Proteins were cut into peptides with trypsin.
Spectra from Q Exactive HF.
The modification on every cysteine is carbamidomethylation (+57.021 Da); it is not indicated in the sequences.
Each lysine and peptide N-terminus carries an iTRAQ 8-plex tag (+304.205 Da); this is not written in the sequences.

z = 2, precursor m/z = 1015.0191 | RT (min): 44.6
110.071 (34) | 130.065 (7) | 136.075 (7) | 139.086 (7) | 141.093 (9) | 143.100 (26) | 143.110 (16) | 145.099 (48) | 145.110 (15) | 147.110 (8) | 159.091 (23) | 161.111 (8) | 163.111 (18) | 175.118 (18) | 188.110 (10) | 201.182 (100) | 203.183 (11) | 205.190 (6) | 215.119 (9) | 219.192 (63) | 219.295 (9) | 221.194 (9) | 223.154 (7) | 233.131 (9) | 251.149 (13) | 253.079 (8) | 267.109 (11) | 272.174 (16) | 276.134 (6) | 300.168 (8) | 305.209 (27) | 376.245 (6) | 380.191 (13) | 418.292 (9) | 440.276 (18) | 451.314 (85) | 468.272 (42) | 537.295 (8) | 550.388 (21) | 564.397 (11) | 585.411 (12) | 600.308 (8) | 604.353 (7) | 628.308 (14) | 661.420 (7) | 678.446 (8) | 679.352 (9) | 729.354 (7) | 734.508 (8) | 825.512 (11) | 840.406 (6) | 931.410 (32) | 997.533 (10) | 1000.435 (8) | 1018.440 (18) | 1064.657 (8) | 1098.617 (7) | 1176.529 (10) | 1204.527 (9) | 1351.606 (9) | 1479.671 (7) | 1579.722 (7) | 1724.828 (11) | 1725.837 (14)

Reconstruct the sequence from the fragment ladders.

For precursor m/z 1015.0191 and charge 2+: neutral mass 2028.024 Da.

Starting from water plus a proton (19.018), the y series reads from the C-terminus:
y1 451.314: +432.296 = K(+304.21)
y2 550.388: +99.074 = V
y3 678.446: +128.058 = Q
y4 825.512: +147.066 = F
y6 1098.617: +273.105 = possibly C(+57.02) + L/I, or S + W
Subtracting the last y ion from MH+: 930.41 = residues not identified by this step

b ions, from the N-terminus, starting at a proton (1.007):
b1 468.272: +467.265 = Y with the terminal +304.21
b2 628.308: +160.036 = C(+57.02)
b3 729.354: +101.046 = T
b5 931.410: +202.056 = possibly D + S
b6 1018.440: +87.030 = S
b7 1204.527: +186.087 = W
b8 1351.606: +147.079 = F
b9 1479.671: +128.065 = Q
The whole peptide (MH+ - H2O) lies 531.35 above the last b ion, matching possibly K(+304.21) + V

Partial sequence: YCT[202.056]SWFQVK.

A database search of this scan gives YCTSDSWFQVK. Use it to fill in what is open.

202.056 Da is SD, whose residues add up to 202.059.
Peptide mass: 2028.024 Da (calculated).

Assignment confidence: 0.99
Fragment annotation: 451.314 (y1+), 468.272 (b1+), 931.410 (b5+), 159.091 (imm. W), 550.388 (y2+), 440.276 (a1+), 1018.440 (b6+), 628.308 (b2+), 825.512 (y4+), 1176.529 (a7+), 1204.527 (b7+), 1351.606 (b8+), 1000.435 (b6-H2O+), 678.446 (y3+), 600.308 (a2+), 1479.671 (b9+), 136.075 (imm. Y), 661.420 (y3-NH3+), 1098.617 (y6+), 729.354 (b3+)